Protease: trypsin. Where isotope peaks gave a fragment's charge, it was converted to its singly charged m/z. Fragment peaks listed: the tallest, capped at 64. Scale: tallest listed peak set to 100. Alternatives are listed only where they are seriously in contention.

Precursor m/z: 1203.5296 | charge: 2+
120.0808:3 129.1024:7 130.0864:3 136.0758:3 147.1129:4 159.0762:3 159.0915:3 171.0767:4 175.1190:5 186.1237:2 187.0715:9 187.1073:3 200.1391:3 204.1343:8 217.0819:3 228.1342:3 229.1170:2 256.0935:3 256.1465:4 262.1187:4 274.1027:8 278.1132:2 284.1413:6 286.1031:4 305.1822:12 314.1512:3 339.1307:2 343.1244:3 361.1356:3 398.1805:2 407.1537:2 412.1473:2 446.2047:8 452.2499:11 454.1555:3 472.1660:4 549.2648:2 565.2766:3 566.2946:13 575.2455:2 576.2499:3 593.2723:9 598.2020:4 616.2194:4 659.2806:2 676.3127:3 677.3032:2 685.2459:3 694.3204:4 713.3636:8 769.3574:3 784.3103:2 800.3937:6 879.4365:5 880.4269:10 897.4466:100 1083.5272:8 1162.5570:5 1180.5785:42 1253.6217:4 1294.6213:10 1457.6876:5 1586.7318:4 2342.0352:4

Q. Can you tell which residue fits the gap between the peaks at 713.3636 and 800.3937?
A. gap=87.0301; residue=serine (S); residue mass=87.0320

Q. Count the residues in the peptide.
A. Length: 22 residues.

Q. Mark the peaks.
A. 120.0808 immonium F | 129.1024 y1-H2O | 130.0864 y1-NH3 | 136.0758 immonium Y | 147.1129 y1 | 159.0762 a2 | 159.0915 immonium W | 186.1237 y2-H2O | 187.0715 b2 | 187.1073 y2-NH3 | 204.1343 y2 | 217.0819 internal-ES | 229.1170 internal-VE | 256.0935 b3-H2O | 256.1465 internal-PW-CO | 262.1187 internal-FN | 274.1027 b3 | 278.1132 internal-YN | 284.1413 internal-PW | 305.1822 y3 | 361.1356 internal-STDG | 398.1805 internal-NPW | 407.1537 internal-EYN | 446.2047 internal-PSFN | 452.2499 y4 | 472.1660 b5-H2O | 549.2648 y5-NH3 | 566.2946 y5 | 593.2723 internal-PSFNF | 616.2194 b7-H2O | 694.3204 internal-PSFNFT | 713.3636 y6 | 800.3937 y7 | 879.4365 y8-H2O | 880.4269 y8-NH3 | 897.4466 y8 | 1083.5272 y9 | 1180.5785 y10 | 1294.6213 y11 | 1457.6876 y12 | 1586.7318 y13

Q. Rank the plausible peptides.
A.
1. GESTDGSSVEYNPWPSFNFTGK (99%)

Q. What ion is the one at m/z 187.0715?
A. Assignment for m/z 187.0715: b2, i.e. the first 2 residues (GE), charge 1+.

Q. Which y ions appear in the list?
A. y1, y2, y3, y4, y5, y6, y7, y8, y9, y10, y11, y12 and y13.